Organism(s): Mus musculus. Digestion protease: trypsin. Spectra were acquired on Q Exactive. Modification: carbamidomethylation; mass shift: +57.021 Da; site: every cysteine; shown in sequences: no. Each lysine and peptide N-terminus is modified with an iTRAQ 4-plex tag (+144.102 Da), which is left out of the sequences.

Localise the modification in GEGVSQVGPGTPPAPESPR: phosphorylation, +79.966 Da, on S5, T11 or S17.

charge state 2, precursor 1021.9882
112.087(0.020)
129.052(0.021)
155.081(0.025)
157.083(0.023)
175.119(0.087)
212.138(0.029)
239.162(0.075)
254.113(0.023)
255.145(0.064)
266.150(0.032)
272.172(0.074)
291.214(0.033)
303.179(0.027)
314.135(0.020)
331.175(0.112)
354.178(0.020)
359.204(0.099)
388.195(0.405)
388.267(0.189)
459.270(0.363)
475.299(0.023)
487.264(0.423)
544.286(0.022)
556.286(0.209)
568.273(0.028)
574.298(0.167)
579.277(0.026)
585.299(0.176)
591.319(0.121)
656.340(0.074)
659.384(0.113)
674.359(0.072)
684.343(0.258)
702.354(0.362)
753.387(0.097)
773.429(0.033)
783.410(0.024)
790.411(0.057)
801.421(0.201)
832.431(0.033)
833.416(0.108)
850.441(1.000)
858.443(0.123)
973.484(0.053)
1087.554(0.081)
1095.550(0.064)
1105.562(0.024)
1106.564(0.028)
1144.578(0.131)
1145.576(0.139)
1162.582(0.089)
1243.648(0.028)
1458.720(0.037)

There is a fit between b5 at 574.298, b6 at 702.354 and b7 at 801.421 and T11, and none between b5 at 574.298, b6 at 702.354 and b7 at 801.421 and S5. For y3 at 359.204, y5 at 585.299 and y8 at 850.441, T11 gives a match and placement on S17 gives none. Modification site T11, peptide GEGVSQVGPGT(ph)PPAPESPR.

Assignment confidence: secure
Ion assignments:
112.087,imm. R-NH3
155.081,internal GP
175.119,y1
255.145,y2-NH3
266.150,internal PPA
272.172,y2
303.179,a2
314.135,internal PES
331.175,b2
359.204,y3
388.195,b3
459.270,a4
487.264,b4
544.286,y11-H3PO4++
556.286,b5-H2O
568.273,y5-NH3
574.298,b5
579.277,internal PPAPES
585.299,y5
656.340,y6
674.359,a6
684.343,b6-H2O
702.354,b6
753.387,y7
773.429,a7
783.410,b7-H2O
801.421,b7
832.431,y8-H2O
833.416,y8-NH3
850.441,y8
858.443,b8
1087.554,y11-H3PO4
1095.550,b11-H3PO4
1144.578,y12-H3PO4
1145.576,y12-H3PO4 iso1
1243.648,y13-H3PO4